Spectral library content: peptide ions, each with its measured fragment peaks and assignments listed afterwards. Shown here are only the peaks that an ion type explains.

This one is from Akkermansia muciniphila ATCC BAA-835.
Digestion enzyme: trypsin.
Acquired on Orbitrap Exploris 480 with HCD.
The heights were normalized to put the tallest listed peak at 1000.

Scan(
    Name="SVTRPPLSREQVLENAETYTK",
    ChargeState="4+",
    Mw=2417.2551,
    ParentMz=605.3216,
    ms2=[(102.055, 207, "E immonium"), (129.102, 661, "y1-H2O"), (130.086, 83, "y1-NH3"), (136.076, 317, "Y immonium"), (147.113, 158, "y1"), (159.113, 943, "a2"), (187.108, 182, "b2"), (248.161, 221, "y2"), (411.225, 151, "y3"), (512.272, 341, "y4"), (623.303, 82, "y5-H2O"), (626.345, 595, "b11^2"), (641.313, 287, "y5"), (675.878, 1000, "b12^2"), (712.349, 182, "y6"), (732.421, 545, "b13^2"), (744.725, 862, "y19^3"), (796.941, 523, "b14^2"), (826.393, 281, "y7"), (853.961, 340, "b15^2"), (938.404, 97, "y8-NH3"), (955.434, 175, "y8"), (988.018, 82, "y17^2")]
)
Confidence: confident

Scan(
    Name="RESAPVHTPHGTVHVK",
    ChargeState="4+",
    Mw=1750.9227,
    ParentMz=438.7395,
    ms2=[(110.071, 1000, "H immonium"), (129.102, 741, "y1-H2O"), (130.086, 190, "y1-NH3"), (147.113, 236, "y1"), (246.181, 67, "y2"), (373.184, 142, "b3"), (383.241, 72, "y3"), (389.208, 129, "b7^2"), (395.206, 64, "internal-HGTV"), (416.226, 174, "a4"), (434.487, 78, "prec-NH3^4"), (444.220, 669, "b4"), (547.795, 109, "y10-H2O^2"), (556.800, 82, "y10^2"), (685.353, 63, "b13^2"), (874.486, 169, "y8")]
)
Confidence: confident

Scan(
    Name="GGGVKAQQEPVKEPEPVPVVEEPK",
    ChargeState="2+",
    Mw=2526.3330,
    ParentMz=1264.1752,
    ms2=[(129.102, 136, "y1-H2O"), (197.129, 56, "internal-PV"), (243.145, 67, "a4"), (244.166, 292, "y2"), (271.141, 55, "b4"), (355.198, 150, "y3-H2O"), (373.209, 91, "y3"), (425.237, 54, "internal-PVVE"), (452.263, 65, "b6-H2O"), (470.272, 151, "b6"), (502.252, 221, "y4"), (554.282, 186, "internal-PVVEE"), (598.332, 167, "b7"), (601.319, 223, "y5"), (709.366, 58, "b8-NH3"), (726.388, 166, "b8"), (797.441, 770, "y7"), (838.412, 80, "b9-NH3"), (855.434, 586, "b9"), (865.963, 96, "b17^2"), (964.018, 71, "b19^2"), (993.561, 255, "y9"), (1013.555, 108, "b20^2"), (1051.553, 168, "b11"), (1065.071, 149, "y19^2"), (1078.084, 116, "b21^2"), (1129.117, 119, "y20^2"), (1133.605, 60, "b22-H2O^2"), (1142.602, 525, "b22^2"), (1143.096, 1000, "b22^2 iso1"), (1179.647, 203, "b12"), (1219.658, 405, "y11"), (1255.671, 518, "prec-NH3^2"), (1290.691, 125, "b13-H2O"), (1308.691, 317, "b13"), (1330.685, 57, "y12-H2O"), (1348.699, 149, "y12"), (1476.792, 102, "y13"), (1534.786, 136, "b15"), (1672.928, 281, "y15"), (1730.930, 207, "b17")]
)
Confidence: confident